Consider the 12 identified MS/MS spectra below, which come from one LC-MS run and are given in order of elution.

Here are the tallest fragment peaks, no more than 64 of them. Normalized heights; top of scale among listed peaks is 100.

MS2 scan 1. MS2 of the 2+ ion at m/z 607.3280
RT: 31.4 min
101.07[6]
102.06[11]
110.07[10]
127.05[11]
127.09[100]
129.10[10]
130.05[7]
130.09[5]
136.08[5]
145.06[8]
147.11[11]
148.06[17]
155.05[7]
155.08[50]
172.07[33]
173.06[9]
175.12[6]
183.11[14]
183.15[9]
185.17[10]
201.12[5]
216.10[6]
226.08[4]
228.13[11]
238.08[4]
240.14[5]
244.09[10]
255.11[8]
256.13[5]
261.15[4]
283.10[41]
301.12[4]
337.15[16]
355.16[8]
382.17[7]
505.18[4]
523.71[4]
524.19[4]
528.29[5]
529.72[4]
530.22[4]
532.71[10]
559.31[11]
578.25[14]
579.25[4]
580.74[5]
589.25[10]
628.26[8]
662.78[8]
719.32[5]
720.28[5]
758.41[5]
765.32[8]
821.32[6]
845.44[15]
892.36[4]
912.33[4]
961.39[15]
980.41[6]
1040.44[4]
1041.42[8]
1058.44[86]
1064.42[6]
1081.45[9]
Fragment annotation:
845.44: y8
559.31: y5
147.11: y1
228.13: a3
102.06: imm E
129.10: y1-H2O
101.07: imm Q
528.29: y10 2+
256.13: b3
130.09: y1-NH3
758.41: y7
Candidates, best first:
1) TGPLSAQPSVEK, probability 0.90
Protein match: Centromere protein U (CENPU, Q71F23)
Organism: Homo sapiens

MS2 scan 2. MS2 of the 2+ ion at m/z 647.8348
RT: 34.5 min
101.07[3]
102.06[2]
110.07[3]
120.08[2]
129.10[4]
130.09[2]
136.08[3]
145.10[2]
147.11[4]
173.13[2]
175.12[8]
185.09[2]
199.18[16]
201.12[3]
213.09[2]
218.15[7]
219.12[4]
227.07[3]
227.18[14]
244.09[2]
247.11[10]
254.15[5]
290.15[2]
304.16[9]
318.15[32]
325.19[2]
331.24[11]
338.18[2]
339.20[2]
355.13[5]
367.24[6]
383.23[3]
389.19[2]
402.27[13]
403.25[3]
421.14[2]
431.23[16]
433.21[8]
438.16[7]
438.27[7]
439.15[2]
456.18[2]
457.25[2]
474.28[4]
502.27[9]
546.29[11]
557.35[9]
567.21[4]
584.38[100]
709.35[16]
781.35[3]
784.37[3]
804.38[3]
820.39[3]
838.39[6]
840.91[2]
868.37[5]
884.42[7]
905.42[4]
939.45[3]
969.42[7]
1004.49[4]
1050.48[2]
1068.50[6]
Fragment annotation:
199.18: a2
227.18: b2
969.42: y9
1068.50: y10
868.37: y8
147.11: y1
129.10: y1-H2O
1004.49: y10-CH4SO
905.42: y9-CH4SO
804.38: y8-CH4SO
781.35: y7
1050.48: y10-H2O
130.09: y1-NH3
102.06: imm E
Candidates, best first:
1) LIVTSATM[Oxidation]DAEK, probability 0.90
Protein match: Pre-mRNA-splicing factor ATP-dependent RNA helicase PRP16 (DHX38, Q92620)
Organism: Homo sapiens

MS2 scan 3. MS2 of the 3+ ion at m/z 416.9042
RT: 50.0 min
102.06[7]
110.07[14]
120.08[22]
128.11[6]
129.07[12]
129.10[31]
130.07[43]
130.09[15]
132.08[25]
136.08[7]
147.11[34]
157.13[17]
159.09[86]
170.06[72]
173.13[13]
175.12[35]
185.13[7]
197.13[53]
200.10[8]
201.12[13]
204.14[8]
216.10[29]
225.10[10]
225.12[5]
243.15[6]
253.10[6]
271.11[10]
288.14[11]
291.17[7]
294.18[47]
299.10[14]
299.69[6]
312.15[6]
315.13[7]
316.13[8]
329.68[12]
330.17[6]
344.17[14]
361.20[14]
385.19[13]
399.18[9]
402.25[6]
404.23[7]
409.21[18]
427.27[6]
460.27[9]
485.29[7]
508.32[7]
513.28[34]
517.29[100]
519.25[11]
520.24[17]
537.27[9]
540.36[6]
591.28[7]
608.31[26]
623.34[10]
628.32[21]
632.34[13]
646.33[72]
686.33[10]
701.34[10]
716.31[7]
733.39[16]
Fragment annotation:
294.18: y2
147.11: y1
513.28: b4
129.10: y1-H2O
120.08: imm F
130.09: y1-NH3
623.34: y5
204.14: y3 2+
102.06: imm E
508.32: y4
485.29: a4
Candidates, best first:
1) VREQIDTLFK, probability 0.90
Protein match: CCAAT/enhancer-binding protein zeta (CEBPZ, Q03701)
Organism: Homo sapiens

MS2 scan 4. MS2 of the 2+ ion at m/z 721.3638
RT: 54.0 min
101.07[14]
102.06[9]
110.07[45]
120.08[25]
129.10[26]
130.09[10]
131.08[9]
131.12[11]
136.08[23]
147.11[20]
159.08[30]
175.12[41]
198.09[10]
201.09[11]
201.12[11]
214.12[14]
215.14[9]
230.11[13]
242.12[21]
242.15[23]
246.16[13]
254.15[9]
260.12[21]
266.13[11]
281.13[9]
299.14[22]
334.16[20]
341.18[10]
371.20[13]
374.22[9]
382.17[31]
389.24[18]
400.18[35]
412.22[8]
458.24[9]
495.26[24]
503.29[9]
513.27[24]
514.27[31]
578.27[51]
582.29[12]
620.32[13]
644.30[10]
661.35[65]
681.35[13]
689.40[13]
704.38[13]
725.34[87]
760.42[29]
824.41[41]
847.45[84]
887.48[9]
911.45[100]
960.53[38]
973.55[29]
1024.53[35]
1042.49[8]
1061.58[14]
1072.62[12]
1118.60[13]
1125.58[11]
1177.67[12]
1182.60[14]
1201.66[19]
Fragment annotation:
911.45: y8
725.34: y6
847.45: y8-CH4SO
661.35: y6-CH4SO
578.27: y5
175.12: y1
824.41: y7
960.53: y9-CH4SO
1024.53: y9
400.18: b5-H2O
514.27: y5-CH4SO
159.08: b2
760.42: y7-CH4SO
120.08: imm F
513.27: b6-H2O
299.14: b4-H2O
260.12: b3
242.12: b3-H2O
1061.58: y10-CH4SO
1182.60: y11
101.07: imm Q
246.16: y2
1118.60: y11-CH4SO
1125.58: y10
201.12: int(LS)
131.08: a2
215.14: int(TL)
374.22: y3
Candidates, best first:
1) TGTGTLSVFGM[Oxidation]QAR, probability 0.99
Protein match: Thymidylate synthase (TYMS, P04818)
Organism: Homo sapiens

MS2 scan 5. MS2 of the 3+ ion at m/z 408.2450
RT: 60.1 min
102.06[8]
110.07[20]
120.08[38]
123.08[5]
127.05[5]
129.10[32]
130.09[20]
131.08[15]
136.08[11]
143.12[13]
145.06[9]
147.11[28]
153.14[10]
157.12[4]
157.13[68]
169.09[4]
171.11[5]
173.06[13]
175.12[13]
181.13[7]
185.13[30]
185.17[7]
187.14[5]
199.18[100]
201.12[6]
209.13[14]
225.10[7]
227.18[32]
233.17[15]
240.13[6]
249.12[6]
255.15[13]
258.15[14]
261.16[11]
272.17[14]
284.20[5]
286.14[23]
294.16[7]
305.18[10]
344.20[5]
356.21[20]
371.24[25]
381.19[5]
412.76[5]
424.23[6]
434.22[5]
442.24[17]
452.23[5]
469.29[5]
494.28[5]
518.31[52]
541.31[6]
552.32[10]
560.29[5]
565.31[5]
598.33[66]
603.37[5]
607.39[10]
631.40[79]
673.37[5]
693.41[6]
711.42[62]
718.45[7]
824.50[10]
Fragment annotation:
598.33: y6
711.42: y7
129.10: y1-H2O
147.11: y1
286.14: b3
356.21: y7 2+
130.09: y1-NH3
110.07: imm H
442.24: y4
258.15: a3
173.06: b2
607.39: b6-H2O
305.18: y3
824.50: y8
145.06: a2
294.16: int(GVH)
201.12: y2-NH3
541.31: y5
693.41: y7-H2O
424.23: y4-H2O
284.20: int(GLL)
381.19: int(GVHS)
412.76: y8 2+
469.29: y9 2+
Candidates, best first:
1) DGLLIIGVHSAK, probability 0.99
Protein match: NHL repeat-containing protein 2 (NHLRC2, Q8NBF2)
Organism: Homo sapiens

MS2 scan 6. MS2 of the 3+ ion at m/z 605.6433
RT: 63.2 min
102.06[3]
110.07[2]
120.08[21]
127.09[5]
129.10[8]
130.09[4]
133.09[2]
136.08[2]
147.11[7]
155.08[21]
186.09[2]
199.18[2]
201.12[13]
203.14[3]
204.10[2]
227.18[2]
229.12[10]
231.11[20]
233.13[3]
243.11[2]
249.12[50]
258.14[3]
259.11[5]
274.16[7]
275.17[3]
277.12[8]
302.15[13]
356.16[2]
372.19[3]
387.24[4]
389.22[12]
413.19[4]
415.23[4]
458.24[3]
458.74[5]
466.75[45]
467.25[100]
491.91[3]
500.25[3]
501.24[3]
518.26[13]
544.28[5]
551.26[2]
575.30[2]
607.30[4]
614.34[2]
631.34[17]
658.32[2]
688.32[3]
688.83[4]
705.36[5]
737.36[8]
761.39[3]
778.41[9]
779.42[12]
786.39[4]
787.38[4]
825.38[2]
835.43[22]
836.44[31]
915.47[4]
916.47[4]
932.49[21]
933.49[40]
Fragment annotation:
120.08: imm F
201.12: a2
229.12: b2
737.36: y13 2+
705.36: y13-CH4SO 2+
688.83: y12 2+
607.30: y11 2+
491.91: y13 3+
688.32: y6
136.08: imm Y
825.38: y7
551.26: y5
110.07: imm H
575.30: y11-CH4SO 2+
Candidates, best first:
1) DLLPYGFAIHHAGM[Oxidation]TR, probability 0.90
Protein match: U5 small nuclear ribonucleoprotein 200 kDa helicase (SNRNP200, O75643)
Organism: Homo sapiens
Likely co-fragmented peptide: EFPGFLENQK [z=2] - y1 147.11, b2 277.12, y3 389.22, y4 518.26, y5 631.34, y6 778.41, y7 835.43, y8 932.49

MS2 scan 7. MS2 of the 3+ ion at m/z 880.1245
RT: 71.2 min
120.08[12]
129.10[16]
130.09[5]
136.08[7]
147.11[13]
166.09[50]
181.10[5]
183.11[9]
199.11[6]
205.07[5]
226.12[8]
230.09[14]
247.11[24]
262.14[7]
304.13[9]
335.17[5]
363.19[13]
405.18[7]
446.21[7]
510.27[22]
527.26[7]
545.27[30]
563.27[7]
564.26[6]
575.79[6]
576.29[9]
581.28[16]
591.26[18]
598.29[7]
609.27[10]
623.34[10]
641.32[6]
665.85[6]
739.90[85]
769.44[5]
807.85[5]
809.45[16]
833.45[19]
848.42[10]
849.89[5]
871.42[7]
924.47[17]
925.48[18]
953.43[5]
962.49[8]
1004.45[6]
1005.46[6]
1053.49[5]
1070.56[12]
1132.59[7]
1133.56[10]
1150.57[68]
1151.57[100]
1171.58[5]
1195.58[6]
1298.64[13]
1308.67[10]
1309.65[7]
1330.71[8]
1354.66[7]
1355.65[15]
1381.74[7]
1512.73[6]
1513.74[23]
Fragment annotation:
833.45: y7
129.10: y1-H2O
147.11: y1
1308.67: b11
1330.71: y12
226.12: b2-NH3
962.49: y8
1132.59: y10
598.29: b10 2+
1195.58: b10
665.85: y12 2+
130.09: y1-NH3
Candidates, best first:
1) NKPQQNLQEDLPTAVEPLM[Oxidation]EVTK, probability 0.90
Protein match: PHD finger protein 3 (PHF3, Q92576)
Organism: Homo sapiens

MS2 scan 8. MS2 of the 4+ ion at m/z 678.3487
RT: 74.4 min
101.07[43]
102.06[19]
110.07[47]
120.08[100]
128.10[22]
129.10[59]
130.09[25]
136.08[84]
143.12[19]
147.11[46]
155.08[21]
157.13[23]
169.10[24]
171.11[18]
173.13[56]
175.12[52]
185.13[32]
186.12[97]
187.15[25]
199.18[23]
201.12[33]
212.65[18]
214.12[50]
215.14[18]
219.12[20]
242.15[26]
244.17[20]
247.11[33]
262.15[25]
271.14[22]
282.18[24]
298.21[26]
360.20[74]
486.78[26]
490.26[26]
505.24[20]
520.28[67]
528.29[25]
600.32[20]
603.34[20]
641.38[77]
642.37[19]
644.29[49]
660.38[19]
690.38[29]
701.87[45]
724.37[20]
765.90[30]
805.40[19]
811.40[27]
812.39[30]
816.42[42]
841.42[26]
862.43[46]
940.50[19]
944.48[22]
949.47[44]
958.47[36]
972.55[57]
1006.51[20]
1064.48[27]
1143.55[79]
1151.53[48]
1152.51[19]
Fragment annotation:
120.08: imm F
136.08: imm Y
129.10: y1-H2O
644.29: b5
110.07: imm H
147.11: y1
701.87: y12 2+
812.39: b7
765.90: y14 2+
242.15: int(IGA)
130.09: y1-NH3
282.18: int(IPA)
1006.51: y8
102.06: imm E
Candidates, best first:
1) [Acetyl]-M[Oxidation]FHGIPATPGIGAPGNKPELYEEVK, probability 0.90
Protein match: Vacuolar protein sorting-associated protein 28 homolog (VPS28, Q9UK41)
Organism: Homo sapiens

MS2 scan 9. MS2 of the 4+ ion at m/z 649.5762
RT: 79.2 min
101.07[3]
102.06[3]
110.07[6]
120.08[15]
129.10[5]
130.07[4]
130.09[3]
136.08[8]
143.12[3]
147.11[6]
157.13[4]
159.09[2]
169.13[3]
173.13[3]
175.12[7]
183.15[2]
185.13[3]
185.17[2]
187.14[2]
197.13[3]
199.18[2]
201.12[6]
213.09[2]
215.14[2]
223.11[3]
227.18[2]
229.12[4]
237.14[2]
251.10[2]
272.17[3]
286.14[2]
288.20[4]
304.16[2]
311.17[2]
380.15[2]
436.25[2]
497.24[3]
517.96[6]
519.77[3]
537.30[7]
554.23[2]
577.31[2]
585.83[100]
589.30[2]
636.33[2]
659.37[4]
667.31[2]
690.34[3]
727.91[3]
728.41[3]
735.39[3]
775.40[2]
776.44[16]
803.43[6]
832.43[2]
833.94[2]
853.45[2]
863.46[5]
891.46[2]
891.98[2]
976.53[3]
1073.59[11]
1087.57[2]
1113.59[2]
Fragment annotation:
776.44: y12 2+
120.08: imm F
175.12: y1
110.07: imm H
517.96: y12 3+
659.37: y5
288.20: y2
102.06: imm E
728.41: y11 2+ isotope
727.91: y11 2+
833.94: y13 2+
667.31: b6
891.46: y14 2+
554.23: b5
Candidates, best first:
1) TNHSNIM[Oxidation]DDPFIREHIEELLR, probability 0.90
Protein match: COP9 signalosome complex subunit 2 (COPS2, P61201)
Organism: Homo sapiens
Likely co-fragmented peptide: GAPPLQVQWFR [z=2] - b5 436.25, y4 636.33, y6 863.46, y8 1073.59

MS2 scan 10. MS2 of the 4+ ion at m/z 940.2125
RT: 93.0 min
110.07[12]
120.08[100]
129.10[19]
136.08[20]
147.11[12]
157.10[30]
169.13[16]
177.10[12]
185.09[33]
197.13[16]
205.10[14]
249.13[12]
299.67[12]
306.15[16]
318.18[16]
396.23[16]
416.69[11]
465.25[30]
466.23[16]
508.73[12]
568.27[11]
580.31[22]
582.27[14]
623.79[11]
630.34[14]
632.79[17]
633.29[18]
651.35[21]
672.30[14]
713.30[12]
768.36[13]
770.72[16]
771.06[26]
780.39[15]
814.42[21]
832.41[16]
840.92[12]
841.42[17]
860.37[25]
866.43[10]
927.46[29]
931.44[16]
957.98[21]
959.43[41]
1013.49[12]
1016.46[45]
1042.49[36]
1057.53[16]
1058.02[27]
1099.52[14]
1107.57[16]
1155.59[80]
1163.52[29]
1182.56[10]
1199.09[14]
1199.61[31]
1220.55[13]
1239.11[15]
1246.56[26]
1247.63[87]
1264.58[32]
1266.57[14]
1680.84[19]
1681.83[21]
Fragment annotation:
120.08: imm F
1247.63: y24 2+
1155.59: y22 2+
1016.46: b9
959.43: b8
1042.49: y9
185.09: int(PS)
1264.58: b11
157.10: int(VG)
465.25: y4
927.46: y8
1163.52: b10
1058.02: y20 2+ isotope
771.06: y22 3+ isotope
1246.56: b11-H2O
860.37: b7
580.31: int(PSPVAQ)
651.35: y6
957.98: y18 2+
129.10: y1-H2O
1680.84: y16
633.29: b11 2+ isotope
632.79: b11 2+
841.42: y16 2+ isotope
1057.53: y20 2+
306.15: int(GFT)
931.44: a8
832.41: y16-NH3 2+
396.23: int(PVAQ)
318.18: y3
169.13: int(PV-CO)
197.13: int(PV)
770.72: y22 3+
1239.11: y24-NH3 2+
780.39: y7
582.27: b10 2+
205.10: int(GF)
672.30: b12-H2O 2+
1199.09: y23 2+
630.34: int(PVAQPH)
508.73: b9 2+
1013.49: y19-NH3 2+
713.30: b6
840.92: y16 2+
147.11: y1
110.07: imm H
177.10: int(GF-CO)
249.13: int(FT)
623.79: b11-H2O 2+
Candidates, best first:
1) TPTHEM[Oxidation]FVGFTPSPVAQPHPSAGLNVDFESVFGNK, probability 0.99
Protein match: Phosphatidylinositol-binding clathrin assembly protein (PICALM, Q13492)
Organism: Homo sapiens

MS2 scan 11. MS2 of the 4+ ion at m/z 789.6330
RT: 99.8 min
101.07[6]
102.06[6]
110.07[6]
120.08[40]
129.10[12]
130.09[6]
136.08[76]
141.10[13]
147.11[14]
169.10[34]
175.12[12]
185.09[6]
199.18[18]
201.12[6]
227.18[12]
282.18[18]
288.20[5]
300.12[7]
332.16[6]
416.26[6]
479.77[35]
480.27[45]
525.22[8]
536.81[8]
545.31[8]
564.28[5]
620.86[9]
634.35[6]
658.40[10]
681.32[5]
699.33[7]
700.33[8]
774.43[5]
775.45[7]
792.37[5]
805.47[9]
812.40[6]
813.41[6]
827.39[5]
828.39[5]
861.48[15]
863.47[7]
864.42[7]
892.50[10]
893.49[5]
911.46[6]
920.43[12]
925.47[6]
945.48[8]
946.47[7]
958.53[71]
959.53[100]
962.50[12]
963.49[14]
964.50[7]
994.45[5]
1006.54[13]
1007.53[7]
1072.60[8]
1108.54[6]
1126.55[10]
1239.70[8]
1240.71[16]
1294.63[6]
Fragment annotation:
136.08: imm Y
120.08: imm F
963.49: b9-NH3
1006.54: y8
920.43: b17 2+
962.50: b9-H2O
175.12: y1
658.40: y5
892.50: y7
805.47: y6
545.31: y4
110.07: imm H
102.06: imm E
101.07: imm Q
416.26: y3
994.45: b26 3+
564.28: b10 2+
827.39: b15 2+
288.20: y2
Candidates, best first:
1) GNKPDFHLAM[Oxidation]PTEQAEGFYNSFLEQLR, probability 0.90
Protein match: D-aminoacyl-tRNA deacylase 1 (DTD1, Q8TEA8)
Organism: Homo sapiens

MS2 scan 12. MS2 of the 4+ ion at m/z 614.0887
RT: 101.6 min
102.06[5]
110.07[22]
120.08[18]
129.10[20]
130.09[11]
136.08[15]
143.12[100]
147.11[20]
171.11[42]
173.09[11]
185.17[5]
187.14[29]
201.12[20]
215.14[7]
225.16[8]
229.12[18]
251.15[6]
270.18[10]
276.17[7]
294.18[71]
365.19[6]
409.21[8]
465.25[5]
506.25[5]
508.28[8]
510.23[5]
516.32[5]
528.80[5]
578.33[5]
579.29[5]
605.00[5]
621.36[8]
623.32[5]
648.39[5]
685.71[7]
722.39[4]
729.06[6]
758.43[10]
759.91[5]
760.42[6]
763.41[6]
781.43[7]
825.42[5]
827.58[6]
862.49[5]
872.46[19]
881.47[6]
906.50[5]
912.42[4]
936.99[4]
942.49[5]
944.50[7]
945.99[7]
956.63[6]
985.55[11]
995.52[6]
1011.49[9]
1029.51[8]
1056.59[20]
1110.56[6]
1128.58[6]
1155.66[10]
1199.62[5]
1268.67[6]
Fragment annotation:
143.12: a2
294.18: y2
171.11: b2
110.07: imm H
147.11: y1
201.12: int(VE-CO)
1056.59: y9
129.10: y1-H2O
872.46: y7
229.12: int(VE)
120.08: imm F
136.08: imm Y
173.09: int(TA)
985.55: y8
130.09: y1-NH3
270.18: b3
758.43: y6
1155.66: y10
621.36: y5
409.21: y3
508.28: y4
685.71: y19 3+
276.17: y2-H2O
781.43: y14 2+
251.15: int(HL)
365.19: int(INH)
578.33: y10 2+
102.06: imm E
906.50: y16 2+
1199.62: b12
528.80: y9 2+
465.25: int(HIVD)
Candidates, best first:
1) GLVETAAHLGYSVVAINHIVDFK, probability 0.99
Protein match: Ribonuclease P protein subunit p30 (RPP30, P78346)
Organism: Homo sapiens

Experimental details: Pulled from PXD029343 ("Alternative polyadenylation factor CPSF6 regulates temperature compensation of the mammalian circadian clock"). This sample is of Homo sapiens origin. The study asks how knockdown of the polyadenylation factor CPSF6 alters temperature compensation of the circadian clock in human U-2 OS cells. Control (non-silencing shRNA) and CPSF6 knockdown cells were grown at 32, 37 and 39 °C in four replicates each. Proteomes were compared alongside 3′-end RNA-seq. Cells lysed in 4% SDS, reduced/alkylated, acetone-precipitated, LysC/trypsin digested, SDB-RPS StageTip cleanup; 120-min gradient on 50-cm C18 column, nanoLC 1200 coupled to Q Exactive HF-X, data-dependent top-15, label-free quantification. Proteins were subjected to digestion with trypsin. Frag. method: HCD.